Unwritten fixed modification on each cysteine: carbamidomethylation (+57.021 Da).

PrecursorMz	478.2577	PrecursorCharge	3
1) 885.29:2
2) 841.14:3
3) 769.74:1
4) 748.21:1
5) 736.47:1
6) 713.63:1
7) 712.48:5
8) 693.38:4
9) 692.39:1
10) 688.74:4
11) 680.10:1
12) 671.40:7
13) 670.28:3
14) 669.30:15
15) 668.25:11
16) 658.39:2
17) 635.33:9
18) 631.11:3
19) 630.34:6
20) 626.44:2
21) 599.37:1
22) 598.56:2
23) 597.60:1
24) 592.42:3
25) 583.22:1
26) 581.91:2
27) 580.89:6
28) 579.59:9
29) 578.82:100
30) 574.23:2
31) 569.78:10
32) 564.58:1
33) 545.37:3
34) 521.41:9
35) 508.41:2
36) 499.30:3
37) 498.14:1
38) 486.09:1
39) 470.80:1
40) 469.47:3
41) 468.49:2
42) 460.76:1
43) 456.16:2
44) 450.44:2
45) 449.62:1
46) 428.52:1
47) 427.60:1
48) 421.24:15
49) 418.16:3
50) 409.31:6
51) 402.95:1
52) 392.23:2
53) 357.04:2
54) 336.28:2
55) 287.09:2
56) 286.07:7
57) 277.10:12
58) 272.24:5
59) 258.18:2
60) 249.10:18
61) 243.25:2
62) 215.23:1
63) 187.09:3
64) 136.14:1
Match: YLDTVGIYVHPR, very strong, 99%
Error: +0.2 ppm | Explained intensity: 57% | Bond coverage: 7 of 11 | Protein: Dirigent protein (Os12g0198700, A0A8J8XHF1) | Residues: 296-307 | Measured neutral mass: 1431.751 Da | Stretches of unproven order: T4-V5, G6-I7, Y8-V9, P11-R12
Fragment matches: 272.24 y(2) | 409.31 y(3) | 671.40 y(5) | 421.24 y(7)(2+) | 521.41 y(9)(2+) | 578.82 y(10)(2+) | 635.33 y(11)(2+) | 277.10 b(2) | 592.42 b(5) | 569.78 y(10)-H2O(2+) | 249.10 a(2)

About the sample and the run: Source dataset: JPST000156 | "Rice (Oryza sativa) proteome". The biological source of the sample is Oryza sativa. Conditions of this sample: material: undifferentiated cultured cells; extract: tryptic digest. Protease used: trypsin. Data acquired on LTQ Orbitrap. Expect fragment mass errors of up to 0.5 m/z.